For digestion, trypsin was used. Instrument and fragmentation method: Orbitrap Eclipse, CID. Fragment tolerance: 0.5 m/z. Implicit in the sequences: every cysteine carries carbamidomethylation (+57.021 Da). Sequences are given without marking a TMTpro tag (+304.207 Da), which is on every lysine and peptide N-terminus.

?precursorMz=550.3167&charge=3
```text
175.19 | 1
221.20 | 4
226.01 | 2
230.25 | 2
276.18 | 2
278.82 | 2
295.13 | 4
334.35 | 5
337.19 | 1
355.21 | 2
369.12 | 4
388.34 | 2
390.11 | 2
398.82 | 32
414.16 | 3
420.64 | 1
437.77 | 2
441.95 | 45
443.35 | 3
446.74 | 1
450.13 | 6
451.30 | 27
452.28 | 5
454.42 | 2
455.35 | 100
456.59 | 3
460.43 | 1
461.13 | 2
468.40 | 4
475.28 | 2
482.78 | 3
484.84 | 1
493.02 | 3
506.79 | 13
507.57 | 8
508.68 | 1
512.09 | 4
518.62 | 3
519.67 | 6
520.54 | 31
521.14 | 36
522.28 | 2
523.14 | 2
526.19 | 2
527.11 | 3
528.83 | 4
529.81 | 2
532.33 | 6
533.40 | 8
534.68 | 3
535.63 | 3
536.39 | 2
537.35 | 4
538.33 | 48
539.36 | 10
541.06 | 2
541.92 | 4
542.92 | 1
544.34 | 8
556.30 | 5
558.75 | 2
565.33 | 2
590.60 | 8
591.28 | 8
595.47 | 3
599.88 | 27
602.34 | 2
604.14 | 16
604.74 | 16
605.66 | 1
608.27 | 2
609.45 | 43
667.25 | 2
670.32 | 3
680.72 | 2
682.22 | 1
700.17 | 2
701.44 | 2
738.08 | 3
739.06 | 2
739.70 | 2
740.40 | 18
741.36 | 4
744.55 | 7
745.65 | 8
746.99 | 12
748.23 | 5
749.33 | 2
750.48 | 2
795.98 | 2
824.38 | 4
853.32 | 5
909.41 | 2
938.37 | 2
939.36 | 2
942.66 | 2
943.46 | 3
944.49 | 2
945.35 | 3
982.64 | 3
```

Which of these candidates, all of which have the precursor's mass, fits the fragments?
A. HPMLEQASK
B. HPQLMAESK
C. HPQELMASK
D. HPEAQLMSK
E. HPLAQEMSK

C = HPQELMASK.

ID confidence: 0.99
Peaks accounted for:
mz,ion
455.35,b5++
538.33,y2
609.45,y3
521.14,b6++
398.82,b4++
599.88,b8++
451.30,y1
740.40,y4
604.14,y8++
452.28,y1 M+1
741.36,y4 M+1
982.64,y6
909.41,b5